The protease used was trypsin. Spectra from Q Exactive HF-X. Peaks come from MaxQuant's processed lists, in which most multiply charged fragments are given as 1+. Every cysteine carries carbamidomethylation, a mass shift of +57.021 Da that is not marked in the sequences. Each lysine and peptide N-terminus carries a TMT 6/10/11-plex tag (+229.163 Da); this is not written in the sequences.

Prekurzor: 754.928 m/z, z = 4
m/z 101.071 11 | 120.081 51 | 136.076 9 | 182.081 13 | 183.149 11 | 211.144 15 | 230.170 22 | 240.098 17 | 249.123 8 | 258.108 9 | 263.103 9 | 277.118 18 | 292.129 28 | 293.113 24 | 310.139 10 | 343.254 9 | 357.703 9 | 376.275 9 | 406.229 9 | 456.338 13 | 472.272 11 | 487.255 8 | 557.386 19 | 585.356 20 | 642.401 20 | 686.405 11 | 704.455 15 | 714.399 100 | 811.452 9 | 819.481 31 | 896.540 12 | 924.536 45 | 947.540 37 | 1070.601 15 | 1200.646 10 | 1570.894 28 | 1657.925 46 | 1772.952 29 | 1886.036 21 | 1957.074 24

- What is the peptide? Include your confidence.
  ILTFDQLALDSPKGCGTVLLSGPR
Probability: 0.99
Other candidates: none found

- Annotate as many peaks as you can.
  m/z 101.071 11 immonium Q | 120.081 51 immonium F | 136.076 9 ? | 182.081 13 ? | 183.149 11 ? | 211.144 15 ? | 230.170 22 cleaved tag | 240.098 17 ? | 249.123 8 internal TF | 258.108 9 ? | 263.103 9 internal FD | 277.118 18 ? | 292.129 28 ? | 293.113 24 ? | 310.139 10 ? | 343.254 9 b1+ | 357.703 9 ? | 376.275 9 ? | 406.229 9 ? | 456.338 13 b2+ | 472.272 11 ? | 487.255 8 ? | 557.386 19 b3+ | 585.356 20 ? | 642.401 20 ? | 686.405 11 ? | 704.455 15 b4+ | 714.399 100 ? | 811.452 9 ? | 819.481 31 b5+ | 896.540 12 ? | 924.536 45 ? | 947.540 37 b6+ | 1070.601 15 ? | 1200.646 10 ? | 1570.894 28 y13+ | 1657.925 46 y14+ | 1772.952 29 y15+ | 1886.036 21 y16+ | 1957.074 24 y17+

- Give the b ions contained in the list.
  b1, b2, b3, b4, b5 and b6.

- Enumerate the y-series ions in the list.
  y13, y14, y15, y16 and y17.